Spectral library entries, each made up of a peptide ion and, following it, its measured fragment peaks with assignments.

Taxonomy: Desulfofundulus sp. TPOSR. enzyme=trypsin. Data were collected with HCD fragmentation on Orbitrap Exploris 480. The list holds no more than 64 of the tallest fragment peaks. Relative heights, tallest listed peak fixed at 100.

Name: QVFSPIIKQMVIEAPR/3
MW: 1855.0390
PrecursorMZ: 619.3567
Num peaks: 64
101.072 27 a1
120.081 87 immonium F
129.103 76
136.076 20
159.114 19
175.120 20 y1
182.130 27
183.114 33
183.150 34 int. PI-CO
187.108 61
199.109 28
200.141 70 a2
210.125 24 b2-H2O
211.146 39 int. PI
227.104 55
228.136 31 b2
255.147 19 y2-NH3
272.173 20 y2
326.174 18
343.209 53 y3
356.147 17
472.253 57 y4
491.310 69
512.267 63
526.825 20
544.780 29
545.030 21
585.339 100 y5
608.011 20
610.849 26
613.684 30 precursor-NH3 3+
654.364 31 b6-H2O
658.390 50
684.410 60 y6
697.917 100 y12 2+
699.366 27
723.380 18
741.430 25 y13 2+
741.934 27 y13 2+ isotope
767.459 18 b7-H2O
768.438 16 b7-NH3
771.467 40
783.414 21
797.431 39 y7-H2O
804.907 21
814.961 22 y14 2+
815.454 89 y7
815.969 25
830.481 17
854.452 25
854.942 21
882.485 23
883.518 64
884.543 25
910.980 18
926.486 40 y8-NH3
943.508 91 y8
977.544 20
981.616 48
1023.534 27
1024.565 30
1040.527 16
1071.605 52 y9
1184.682 16 y10
Match probability: 0.99